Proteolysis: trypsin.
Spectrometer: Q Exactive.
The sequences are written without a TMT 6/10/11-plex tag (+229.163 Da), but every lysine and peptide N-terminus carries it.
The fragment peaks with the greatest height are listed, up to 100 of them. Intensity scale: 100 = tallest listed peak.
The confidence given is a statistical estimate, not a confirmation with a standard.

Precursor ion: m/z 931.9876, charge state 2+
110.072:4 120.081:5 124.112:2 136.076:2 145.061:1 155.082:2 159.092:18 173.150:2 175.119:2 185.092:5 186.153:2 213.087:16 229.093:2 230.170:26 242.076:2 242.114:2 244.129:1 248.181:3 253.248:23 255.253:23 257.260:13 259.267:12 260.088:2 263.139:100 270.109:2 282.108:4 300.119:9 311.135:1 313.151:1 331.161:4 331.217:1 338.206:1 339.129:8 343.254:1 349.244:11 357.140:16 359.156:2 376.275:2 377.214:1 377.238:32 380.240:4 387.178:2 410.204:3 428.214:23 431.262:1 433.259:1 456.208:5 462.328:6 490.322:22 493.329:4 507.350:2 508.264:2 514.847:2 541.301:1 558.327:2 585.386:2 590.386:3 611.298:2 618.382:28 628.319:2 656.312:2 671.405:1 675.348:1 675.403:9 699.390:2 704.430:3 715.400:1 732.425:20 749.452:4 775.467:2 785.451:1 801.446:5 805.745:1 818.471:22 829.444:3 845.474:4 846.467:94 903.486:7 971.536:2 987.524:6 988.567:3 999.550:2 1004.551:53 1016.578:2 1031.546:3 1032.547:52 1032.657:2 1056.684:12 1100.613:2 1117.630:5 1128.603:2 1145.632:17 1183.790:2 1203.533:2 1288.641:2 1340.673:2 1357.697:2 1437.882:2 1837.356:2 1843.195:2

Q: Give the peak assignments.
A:
- 263.14: y2
- 846.47: b6
- 1004.55: a7
- 1032.55: b7
- 377.24: b1
- 618.38: b3
- 230.17: cleaved tag
- 490.32: b2
- 818.47: a6
- 732.43: b5
- 159.09: immonium W
- 1145.63: b8
- 213.09: int. PD
- 357.14: int. PDSG
- 349.24: a1
- 300.12: int. PDS
- 675.40: b4
- 462.33: a2
- 120.08: immonium F
- 185.09: int. PD-28
- 1117.63: a8
- 456.21: int. PDSGV
- 282.11: int. PDS-18
- 829.44: b6-17
- 590.39: a3
- 704.43: a5
- 260.09: int. DSG
- 1128.60: b8-17
- 229.09: int. GGN
- 1340.67: b10-17
- 359.16: int. DSGV
- 242.08: int. DSG-18
- 715.40: b5-17
- 145.06: int. SG
- 244.13: int. SGV

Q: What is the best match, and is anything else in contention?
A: FLQGGNWIPDSGVPF [99%]

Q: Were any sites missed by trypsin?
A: The peptide contains none.

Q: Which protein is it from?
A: Pectinesterase (KIW84_076417, A0A9D4VWF3, Pisum sativum), residues 472 to 486.

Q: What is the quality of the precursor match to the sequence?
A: From the calculated m/z, 931.9856, an error of +2.2 ppm follows.

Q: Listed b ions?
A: b1, b2, b3, b4, b5, b6, b7 and b8.